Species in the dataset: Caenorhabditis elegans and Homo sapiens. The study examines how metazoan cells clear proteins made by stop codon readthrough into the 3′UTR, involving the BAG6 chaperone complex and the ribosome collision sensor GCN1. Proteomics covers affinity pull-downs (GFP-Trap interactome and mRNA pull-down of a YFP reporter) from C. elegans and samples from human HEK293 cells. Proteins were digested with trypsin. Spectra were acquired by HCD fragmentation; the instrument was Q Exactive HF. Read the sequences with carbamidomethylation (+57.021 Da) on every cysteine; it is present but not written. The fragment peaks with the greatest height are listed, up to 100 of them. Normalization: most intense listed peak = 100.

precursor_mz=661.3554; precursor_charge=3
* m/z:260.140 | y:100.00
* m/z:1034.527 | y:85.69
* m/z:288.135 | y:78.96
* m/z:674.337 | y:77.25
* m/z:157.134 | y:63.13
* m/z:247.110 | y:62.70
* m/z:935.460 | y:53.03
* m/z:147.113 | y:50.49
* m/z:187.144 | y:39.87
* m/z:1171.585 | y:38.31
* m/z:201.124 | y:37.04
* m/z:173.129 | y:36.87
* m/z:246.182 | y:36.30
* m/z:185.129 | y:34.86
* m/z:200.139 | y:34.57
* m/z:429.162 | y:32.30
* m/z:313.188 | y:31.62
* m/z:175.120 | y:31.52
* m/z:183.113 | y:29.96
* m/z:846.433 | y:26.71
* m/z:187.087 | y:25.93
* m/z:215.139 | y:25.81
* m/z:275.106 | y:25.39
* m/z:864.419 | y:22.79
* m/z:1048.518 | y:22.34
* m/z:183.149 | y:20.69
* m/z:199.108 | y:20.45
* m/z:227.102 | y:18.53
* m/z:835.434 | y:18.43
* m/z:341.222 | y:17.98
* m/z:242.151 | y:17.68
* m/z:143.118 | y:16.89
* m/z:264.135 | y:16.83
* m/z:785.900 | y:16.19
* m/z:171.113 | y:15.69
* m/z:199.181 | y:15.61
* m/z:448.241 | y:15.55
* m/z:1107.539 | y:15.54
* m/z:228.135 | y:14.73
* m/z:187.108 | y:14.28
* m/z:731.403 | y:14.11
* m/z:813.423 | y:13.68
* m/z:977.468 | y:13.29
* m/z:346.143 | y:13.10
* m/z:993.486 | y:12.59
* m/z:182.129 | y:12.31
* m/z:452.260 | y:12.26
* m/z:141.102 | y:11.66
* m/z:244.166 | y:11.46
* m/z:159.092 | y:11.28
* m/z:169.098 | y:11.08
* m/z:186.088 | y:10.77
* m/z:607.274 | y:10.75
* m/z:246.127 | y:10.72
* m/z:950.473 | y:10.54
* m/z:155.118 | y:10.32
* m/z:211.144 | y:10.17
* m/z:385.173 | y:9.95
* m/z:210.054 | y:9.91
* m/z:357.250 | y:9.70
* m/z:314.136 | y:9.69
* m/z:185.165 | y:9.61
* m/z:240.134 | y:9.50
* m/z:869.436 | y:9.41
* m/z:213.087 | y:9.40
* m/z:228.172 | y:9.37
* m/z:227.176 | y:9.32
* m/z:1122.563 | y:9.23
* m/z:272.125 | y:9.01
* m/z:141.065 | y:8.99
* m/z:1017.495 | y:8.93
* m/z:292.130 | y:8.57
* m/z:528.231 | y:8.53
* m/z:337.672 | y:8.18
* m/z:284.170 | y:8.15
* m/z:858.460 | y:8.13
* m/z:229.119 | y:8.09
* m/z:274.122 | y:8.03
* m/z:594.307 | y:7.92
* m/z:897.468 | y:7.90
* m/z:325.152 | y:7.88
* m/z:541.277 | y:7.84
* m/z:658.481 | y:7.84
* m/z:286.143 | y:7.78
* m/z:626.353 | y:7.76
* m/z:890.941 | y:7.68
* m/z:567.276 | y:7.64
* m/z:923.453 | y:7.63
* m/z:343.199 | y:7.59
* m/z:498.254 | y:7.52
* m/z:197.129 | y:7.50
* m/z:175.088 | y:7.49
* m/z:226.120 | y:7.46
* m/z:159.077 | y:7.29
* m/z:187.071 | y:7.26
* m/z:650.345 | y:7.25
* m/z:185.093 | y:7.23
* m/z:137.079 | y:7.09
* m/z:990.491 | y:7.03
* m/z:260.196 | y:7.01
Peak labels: 147.113 is y1 +K; 246.182 is y2 +V; 448.241 is y4 +SD; 674.337 is y6 +PE; 337.672 is y6(2+); 858.460 is y8 +AL; 1171.585 is y11 +PTD; 650.345 is y12(2+) +K; 785.900 is y15(2+) +DGV; 835.434 is y16(2+) +V; 185.129 is b2 +AL; 313.188 is b3 +Q; 228.172 is y2-H2O; 343.199 is y3-H2O; 567.276 is b6-NH3; 157.134 is a2; 272.125 is internal VDG; 314.136 is internal PTD; 341.222 is internal LQV; 385.173 is internal PTDA; 429.162 is internal PESD; 498.254 is internal PTDAL; 528.231 is internal PESDV
Putative IDs:
  ALQVDGVKPTDALPESDVK: 0.99
Formula: C86H144N22O31; Precursor error: +3.8 ppm; Protein: Coiled-coil domain-containing protein 51 (CELE_ZC477.3, H2KZ70); Organism: Caenorhabditis elegans